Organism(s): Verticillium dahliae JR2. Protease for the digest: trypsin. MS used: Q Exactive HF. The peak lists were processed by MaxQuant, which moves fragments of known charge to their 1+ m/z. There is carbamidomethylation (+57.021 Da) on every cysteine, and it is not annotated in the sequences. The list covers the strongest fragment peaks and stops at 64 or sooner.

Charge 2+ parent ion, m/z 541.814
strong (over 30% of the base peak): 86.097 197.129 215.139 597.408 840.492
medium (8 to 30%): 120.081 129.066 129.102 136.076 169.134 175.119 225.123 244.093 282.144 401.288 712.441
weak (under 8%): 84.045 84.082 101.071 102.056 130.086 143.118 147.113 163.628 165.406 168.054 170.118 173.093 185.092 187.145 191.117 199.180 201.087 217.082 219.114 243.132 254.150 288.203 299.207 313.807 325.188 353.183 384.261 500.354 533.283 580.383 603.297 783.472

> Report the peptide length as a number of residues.
It contains 10 residues.

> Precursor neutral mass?
1081.613 Da, which is the difference m/z − 1.00728 multiplied by 2.

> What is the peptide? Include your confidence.
1. EIGADPVLLR (confidence 99%)

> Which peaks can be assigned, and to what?
- 84.045: E-H2O immonium
- 86.097: L/I immonium
- 101.071: internal GA-CO
- 102.056: a1
- 129.066: internal GA
- 169.134: internal PV-CO
- 175.119: y1
- 197.129: internal PV
- 215.139: a2
- 225.123: b2-H2O
- 243.132: b2
- 244.093: internal GAD
- 282.144: b3-H2O
- 288.203: y2
- 299.207: y5²⁺
- 353.183: b4-H2O
- 384.261: y3-NH3
- 401.288: y3
- 500.354: y4
- 580.383: y5-NH3
- 597.408: y5
- 712.441: y6
- 783.472: y7
- 840.492: y8

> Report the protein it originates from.
pyridoxal 5'-phosphate synthase (glutamine hydrolyzing) (BJF96_g8177, A0A2J8EZP3), residues 215 to 224.

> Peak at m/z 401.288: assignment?
That peak, m/z 401.288, is y3: the last 3 residues (LLR), charge 1+.

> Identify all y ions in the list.
y1, y2, y3, y4, y5, y6, y7 and y8.

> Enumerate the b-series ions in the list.
b2.